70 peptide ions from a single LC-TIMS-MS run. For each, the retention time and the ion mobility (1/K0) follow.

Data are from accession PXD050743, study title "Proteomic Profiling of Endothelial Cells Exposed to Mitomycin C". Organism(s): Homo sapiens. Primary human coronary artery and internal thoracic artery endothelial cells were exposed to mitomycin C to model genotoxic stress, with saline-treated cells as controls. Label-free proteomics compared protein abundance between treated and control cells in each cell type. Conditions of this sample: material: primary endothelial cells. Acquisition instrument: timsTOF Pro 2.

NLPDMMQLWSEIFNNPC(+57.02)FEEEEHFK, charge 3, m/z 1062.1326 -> 1/K0 1.025, RT 63.4 min
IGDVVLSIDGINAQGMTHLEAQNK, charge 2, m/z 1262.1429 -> 1/K0 1.403, RT 49.4 min
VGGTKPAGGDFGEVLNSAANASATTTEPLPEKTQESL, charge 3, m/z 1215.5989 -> 1/K0 1.181, RT 44.5 min
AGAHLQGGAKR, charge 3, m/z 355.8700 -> 1/K0 0.711, RT 3.6 min
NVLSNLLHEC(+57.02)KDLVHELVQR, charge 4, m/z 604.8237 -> 1/K0 0.832, RT 56.9 min
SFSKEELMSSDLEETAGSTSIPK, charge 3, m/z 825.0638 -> 1/K0 1.058, RT 34.7 min
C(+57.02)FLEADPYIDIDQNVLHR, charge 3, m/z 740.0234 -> 1/K0 0.982, RT 50.5 min
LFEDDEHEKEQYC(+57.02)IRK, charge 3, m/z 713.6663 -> 1/K0 0.920, RT 14.1 min
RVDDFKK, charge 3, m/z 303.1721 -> 1/K0 0.670, RT 5.8 min
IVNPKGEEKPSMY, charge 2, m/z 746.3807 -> 1/K0 1.008, RT 13.3 min
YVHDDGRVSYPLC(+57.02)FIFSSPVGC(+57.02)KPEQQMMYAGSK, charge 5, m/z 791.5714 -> 1/K0 1.031, RT 53.3 min
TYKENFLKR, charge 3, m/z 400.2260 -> 1/K0 0.745, RT 10.7 min
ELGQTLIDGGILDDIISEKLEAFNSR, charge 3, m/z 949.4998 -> 1/K0 1.103, RT 62.0 min
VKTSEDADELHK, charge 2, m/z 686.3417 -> 1/K0 0.968, RT 6.7 min
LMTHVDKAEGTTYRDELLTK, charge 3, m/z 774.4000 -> 1/K0 1.022, RT 19.7 min
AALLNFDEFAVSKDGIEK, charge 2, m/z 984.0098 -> 1/K0 1.220, RT 49.5 min
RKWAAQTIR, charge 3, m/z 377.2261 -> 1/K0 0.735, RT 8.2 min
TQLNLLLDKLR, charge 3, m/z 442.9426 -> 1/K0 0.776, RT 44.4 min
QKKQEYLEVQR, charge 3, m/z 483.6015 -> 1/K0 0.820, RT 9.1 min
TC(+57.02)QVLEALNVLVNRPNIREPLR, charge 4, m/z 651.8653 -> 1/K0 0.891, RT 54.9 min
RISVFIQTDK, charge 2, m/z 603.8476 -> 1/K0 0.924, RT 22.4 min
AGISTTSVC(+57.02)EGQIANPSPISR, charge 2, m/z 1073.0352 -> 1/K0 1.209, RT 28.9 min
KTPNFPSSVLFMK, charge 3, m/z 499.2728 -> 1/K0 0.793, RT 42.4 min
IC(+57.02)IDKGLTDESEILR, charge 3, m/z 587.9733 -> 1/K0 0.849, RT 35.5 min
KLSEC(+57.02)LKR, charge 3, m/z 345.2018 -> 1/K0 0.677, RT 6.9 min
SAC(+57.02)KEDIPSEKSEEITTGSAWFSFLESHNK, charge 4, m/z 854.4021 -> 1/K0 1.084, RT 47.9 min
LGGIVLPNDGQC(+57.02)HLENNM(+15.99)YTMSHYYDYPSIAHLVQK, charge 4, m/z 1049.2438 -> 1/K0 1.160, RT 48.6 min
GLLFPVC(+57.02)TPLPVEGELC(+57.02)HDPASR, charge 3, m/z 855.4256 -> 1/K0 0.959, RT 56.7 min
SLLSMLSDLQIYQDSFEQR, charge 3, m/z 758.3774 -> 1/K0 0.943, RT 62.5 min
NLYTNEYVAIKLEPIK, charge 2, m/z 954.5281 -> 1/K0 1.173, RT 44.0 min
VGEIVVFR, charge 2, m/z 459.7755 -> 1/K0 0.812, RT 32.1 min
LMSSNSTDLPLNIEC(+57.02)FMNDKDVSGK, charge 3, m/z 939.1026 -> 1/K0 1.013, RT 54.0 min
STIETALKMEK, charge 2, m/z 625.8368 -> 1/K0 0.947, RT 20.3 min
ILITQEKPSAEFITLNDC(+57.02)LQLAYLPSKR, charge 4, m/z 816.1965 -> 1/K0 1.056, RT 54.6 min
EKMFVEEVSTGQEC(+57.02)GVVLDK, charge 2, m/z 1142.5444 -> 1/K0 1.221, RT 33.7 min
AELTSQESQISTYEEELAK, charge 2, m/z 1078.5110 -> 1/K0 1.197, RT 37.5 min
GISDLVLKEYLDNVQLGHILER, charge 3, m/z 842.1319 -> 1/K0 1.055, RT 59.8 min
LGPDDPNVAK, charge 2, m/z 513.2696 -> 1/K0 0.844, RT 12.1 min
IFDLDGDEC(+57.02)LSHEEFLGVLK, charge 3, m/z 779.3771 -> 1/K0 0.997, RT 55.6 min
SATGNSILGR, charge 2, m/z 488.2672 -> 1/K0 0.827, RT 13.6 min
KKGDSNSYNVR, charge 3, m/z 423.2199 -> 1/K0 0.742, RT 5.5 min
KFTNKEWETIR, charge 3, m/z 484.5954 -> 1/K0 0.810, RT 15.5 min
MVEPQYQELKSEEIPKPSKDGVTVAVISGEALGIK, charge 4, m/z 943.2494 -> 1/K0 1.121, RT 47.0 min
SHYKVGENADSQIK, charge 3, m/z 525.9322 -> 1/K0 0.852, RT 7.9 min
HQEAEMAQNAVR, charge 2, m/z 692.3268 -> 1/K0 0.950, RT 8.4 min
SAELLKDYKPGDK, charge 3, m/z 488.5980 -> 1/K0 0.778, RT 14.3 min
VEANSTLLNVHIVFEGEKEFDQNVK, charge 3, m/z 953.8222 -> 1/K0 1.142, RT 50.5 min
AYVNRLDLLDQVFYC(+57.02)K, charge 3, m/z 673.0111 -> 1/K0 0.852, RT 53.7 min
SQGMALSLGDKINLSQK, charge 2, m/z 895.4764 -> 1/K0 1.165, RT 34.4 min
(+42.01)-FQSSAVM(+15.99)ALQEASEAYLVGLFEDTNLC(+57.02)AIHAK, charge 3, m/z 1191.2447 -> 1/K0 1.356, RT 61.7 min
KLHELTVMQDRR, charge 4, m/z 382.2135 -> 1/K0 0.733, RT 11.4 min
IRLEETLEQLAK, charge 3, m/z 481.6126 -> 1/K0 0.783, RT 40.4 min
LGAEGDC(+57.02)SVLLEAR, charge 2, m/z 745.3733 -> 1/K0 1.004, RT 29.6 min
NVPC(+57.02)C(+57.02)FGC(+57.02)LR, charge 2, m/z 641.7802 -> 1/K0 0.921, RT 25.2 min
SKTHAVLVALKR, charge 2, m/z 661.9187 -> 1/K0 1.016, RT 11.0 min
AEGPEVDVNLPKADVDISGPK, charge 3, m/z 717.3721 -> 1/K0 0.945, RT 36.9 min
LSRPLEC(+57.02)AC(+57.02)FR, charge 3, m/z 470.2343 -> 1/K0 0.764, RT 18.9 min
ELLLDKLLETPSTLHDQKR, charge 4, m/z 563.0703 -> 1/K0 0.828, RT 48.7 min
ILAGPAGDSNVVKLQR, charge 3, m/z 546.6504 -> 1/K0 0.853, RT 24.3 min
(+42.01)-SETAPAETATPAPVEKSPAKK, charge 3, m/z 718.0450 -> 1/K0 0.914, RT 13.3 min
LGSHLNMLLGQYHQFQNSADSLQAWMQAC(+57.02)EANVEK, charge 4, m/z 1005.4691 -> 1/K0 1.100, RT 57.8 min
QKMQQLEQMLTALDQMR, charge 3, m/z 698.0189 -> 1/K0 0.871, RT 56.2 min
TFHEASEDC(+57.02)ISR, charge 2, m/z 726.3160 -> 1/K0 0.974, RT 9.9 min
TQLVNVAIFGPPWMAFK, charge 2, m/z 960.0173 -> 1/K0 1.149, RT 62.2 min
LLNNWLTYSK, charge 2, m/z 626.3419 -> 1/K0 0.967, RT 40.7 min
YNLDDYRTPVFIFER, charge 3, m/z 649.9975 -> 1/K0 0.878, RT 51.5 min
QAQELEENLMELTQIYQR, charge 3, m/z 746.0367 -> 1/K0 0.961, RT 57.2 min
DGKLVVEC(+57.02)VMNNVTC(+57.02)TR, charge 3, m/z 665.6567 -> 1/K0 0.860, RT 39.5 min
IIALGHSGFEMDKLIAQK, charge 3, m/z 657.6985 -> 1/K0 0.939, RT 42.2 min
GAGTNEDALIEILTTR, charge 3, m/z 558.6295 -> 1/K0 0.833, RT 55.4 min